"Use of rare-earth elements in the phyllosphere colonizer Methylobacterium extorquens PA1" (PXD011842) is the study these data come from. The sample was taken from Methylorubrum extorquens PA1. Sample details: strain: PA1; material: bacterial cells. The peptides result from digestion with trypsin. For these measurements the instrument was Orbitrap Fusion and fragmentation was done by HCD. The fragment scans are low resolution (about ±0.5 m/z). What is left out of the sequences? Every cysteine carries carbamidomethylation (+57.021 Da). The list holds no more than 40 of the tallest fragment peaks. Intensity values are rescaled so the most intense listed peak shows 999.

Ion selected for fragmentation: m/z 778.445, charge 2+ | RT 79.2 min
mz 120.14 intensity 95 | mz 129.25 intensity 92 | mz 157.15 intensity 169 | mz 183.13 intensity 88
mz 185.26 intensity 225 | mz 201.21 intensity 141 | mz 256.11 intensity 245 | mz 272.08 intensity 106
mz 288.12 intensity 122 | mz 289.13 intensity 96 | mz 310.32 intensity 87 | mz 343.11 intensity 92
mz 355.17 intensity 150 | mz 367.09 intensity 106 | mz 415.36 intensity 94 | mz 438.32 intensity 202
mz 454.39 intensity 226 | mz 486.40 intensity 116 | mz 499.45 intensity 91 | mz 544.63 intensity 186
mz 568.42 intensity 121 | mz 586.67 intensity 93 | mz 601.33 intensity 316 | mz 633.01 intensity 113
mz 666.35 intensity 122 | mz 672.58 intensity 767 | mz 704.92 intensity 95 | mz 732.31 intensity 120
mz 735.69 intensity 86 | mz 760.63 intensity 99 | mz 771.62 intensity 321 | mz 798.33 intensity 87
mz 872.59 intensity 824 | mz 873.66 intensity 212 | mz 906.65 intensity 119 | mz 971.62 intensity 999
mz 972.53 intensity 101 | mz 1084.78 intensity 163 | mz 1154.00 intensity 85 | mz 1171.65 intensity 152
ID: ALAESIVTVANAAGLR (0.99)
Calculated mass: 1554.8730 Da
Bonds covered: 10 of 15
Protein: Thymidine phosphorylase (deoA, A0AAX3W9F8)
Position in protein: 216-231
Measured neutral mass: 1554.875 Da
Order not shown by the fragments: A1-L2, N11-G14, L15-R16
Fragment ions:
* 971.62 = y10
* 872.59 = y9
* 672.58 = y7
* 771.62 = y8
* 601.33 = y6
* 256.11 = b3
* 454.39 = b5-H2O
* 185.26 = b2
* 873.66 = y9 isotope
* 157.15 = a2 or y1-H2O
* 1084.78 = y11
* 1171.65 = y12
* 288.12 = y2
* 666.35 = b7-H2O
* 486.40 = y10 2+
* 367.09 = b4-H2O
* 972.53 = y10 isotope
* 586.67 = y12 2+